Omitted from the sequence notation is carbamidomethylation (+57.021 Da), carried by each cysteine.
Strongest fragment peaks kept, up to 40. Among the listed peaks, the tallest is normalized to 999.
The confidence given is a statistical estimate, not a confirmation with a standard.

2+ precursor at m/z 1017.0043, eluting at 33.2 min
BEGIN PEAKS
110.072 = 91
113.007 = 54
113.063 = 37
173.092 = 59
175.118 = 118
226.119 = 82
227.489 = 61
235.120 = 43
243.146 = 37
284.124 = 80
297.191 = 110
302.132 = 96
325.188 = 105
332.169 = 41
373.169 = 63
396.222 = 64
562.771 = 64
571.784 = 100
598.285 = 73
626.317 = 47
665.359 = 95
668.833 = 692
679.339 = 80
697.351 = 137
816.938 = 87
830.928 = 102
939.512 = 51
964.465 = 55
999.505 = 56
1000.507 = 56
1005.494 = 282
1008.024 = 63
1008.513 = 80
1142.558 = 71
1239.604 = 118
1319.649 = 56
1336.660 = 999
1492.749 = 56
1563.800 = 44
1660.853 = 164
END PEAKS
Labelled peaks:
110.07: Imm-H
173.09: b2
175.12: y1
226.12: internal-PQ
235.12: internal-PH
284.12: b3-H2O
302.13: b3
325.19: internal-PAGV
332.17: internal-PPH
373.17: b4
562.77: y9-H2O²⁺
571.78: y9²⁺
598.29: b7
665.36: y5
668.83: y11²⁺
679.34: b8-H2O
697.35: b8
830.93: y15²⁺
1005.49: y8
1142.56: y9
1239.60: y10
1319.65: y11-NH3
1336.66: y11
1492.75: y13
1563.80: y14
1660.85: y15
Best candidate: ATEAPAGVPPHPQDLEFTR
Conf.: 99%
Theoretical neutral mass: 2032.0014 Da
Share of listed intensity explained: 82%
Bonds covered: 12 of 18
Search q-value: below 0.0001
Order not fixed by the main ion series: A1-T2, P12-D14, L15-T18

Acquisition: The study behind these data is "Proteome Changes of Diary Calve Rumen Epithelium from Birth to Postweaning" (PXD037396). In terms of species, the sample is from Bos taurus. Recorded for this sample: strain: Holstein; material: rumen epithelium. Digestion of the proteins employed trypsin. Instrument: Q Exactive HF, HCD.